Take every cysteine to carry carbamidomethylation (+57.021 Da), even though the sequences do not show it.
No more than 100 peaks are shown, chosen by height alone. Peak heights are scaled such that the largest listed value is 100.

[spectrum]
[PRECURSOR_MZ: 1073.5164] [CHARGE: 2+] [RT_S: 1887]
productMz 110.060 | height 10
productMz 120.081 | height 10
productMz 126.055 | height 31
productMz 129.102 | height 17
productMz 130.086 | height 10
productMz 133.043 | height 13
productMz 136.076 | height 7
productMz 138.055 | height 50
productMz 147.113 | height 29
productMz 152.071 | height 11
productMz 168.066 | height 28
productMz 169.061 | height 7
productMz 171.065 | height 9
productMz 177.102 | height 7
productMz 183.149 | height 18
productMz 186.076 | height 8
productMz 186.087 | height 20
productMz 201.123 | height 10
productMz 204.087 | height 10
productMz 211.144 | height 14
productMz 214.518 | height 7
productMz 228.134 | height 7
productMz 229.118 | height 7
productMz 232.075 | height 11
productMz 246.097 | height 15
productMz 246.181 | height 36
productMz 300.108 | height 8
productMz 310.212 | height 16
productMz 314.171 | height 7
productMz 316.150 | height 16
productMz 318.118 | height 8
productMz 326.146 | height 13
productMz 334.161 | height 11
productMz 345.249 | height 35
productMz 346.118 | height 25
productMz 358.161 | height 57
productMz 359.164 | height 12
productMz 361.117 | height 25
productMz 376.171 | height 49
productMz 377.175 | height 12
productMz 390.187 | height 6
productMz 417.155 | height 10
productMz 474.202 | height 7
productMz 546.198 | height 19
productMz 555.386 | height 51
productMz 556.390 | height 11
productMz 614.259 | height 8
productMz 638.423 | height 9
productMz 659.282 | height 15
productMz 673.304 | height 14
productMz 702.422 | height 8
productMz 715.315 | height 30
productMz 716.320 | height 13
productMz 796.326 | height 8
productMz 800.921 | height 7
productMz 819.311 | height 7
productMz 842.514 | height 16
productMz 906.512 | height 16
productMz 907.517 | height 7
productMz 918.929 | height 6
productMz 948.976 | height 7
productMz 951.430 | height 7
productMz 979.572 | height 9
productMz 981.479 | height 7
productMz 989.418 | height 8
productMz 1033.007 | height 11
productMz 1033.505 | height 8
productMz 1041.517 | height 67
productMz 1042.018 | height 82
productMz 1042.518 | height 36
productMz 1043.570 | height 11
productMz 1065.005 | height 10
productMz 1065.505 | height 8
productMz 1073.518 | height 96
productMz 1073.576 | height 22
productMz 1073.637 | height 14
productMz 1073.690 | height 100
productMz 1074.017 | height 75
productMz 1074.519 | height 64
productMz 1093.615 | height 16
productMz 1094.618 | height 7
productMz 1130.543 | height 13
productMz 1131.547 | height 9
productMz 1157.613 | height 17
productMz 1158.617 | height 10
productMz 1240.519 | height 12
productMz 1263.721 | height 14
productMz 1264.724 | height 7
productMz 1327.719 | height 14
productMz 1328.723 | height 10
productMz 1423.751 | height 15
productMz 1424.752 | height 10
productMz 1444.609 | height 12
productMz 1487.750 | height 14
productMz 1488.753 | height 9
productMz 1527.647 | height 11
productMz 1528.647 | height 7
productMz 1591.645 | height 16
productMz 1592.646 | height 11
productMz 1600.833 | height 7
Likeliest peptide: GQCAELCGINHGFM[Oxidation]PIVVK
Assignment confidence: near certain, 99%
Chemical formula: C92H148N26O27S3
Calculated mass: 2145.0169 Da
Bond coverage: 14 of 18
Neutral mass: 2145.018 Da
Residues the ladder does not order: G1-Q2, G8-I9, G12-F13, P15-I16
Fragment matches:
1073.518: precursor(2+)
1042.018: precursor-CH4SO(2+) 13C
1041.517: precursor-CH4SO(2+)
555.386: y5
1042.518: precursor-CH4SO(2+) 13C2
246.181: y2
345.249: y3
147.113: y1
346.118: b3
361.117: internal-CAE
186.087: b2
546.198: b5
129.102: y1-H2O
1157.613: y10
906.512: y8
1591.645: b14
310.212: internal-PIV
1093.615: y10-CH4SO
842.514: y8-CH4SO
1423.751: y13-CH4SO
659.282: b6
1327.719: y12
1263.721: y12-CH4SO
1487.750: y13
133.043: immonium C(cam)
1444.609: b13
1240.519: b11
1592.646: b14 13C
556.390: y5 13C
1527.647: b14-CH4SO
1043.570: y9
1065.005: precursor-NH3(2+)
1328.723: y12 13C
417.155: b4
1424.752: y13-CH4SO 13C
120.081: immonium F
130.086: y1-NH3
1158.617: y10 13C
979.572: y9-CH4SO
1488.753: y13 13C
638.423: y6-CH4SO
702.422: y6
989.418: b9
796.326: b14(2+)
1065.505: precursor-NH3(2+) 13C
169.061: b2-NH3
1264.724: y12-CH4SO 13C
314.171: internal-AEL
1600.833: y14
1094.618: y10-CH4SO 13C
907.517: y8 13C
474.202: internal-CAEL
819.311: b7
800.921: y14(2+)
1528.647: b14-CH4SO 13C

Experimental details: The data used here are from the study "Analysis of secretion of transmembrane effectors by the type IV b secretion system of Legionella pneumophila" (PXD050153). The analysed material came from Legionella pneumophila. Protease: trypsin. The spectra come from Q Exactive, and fragmentation was by HCD.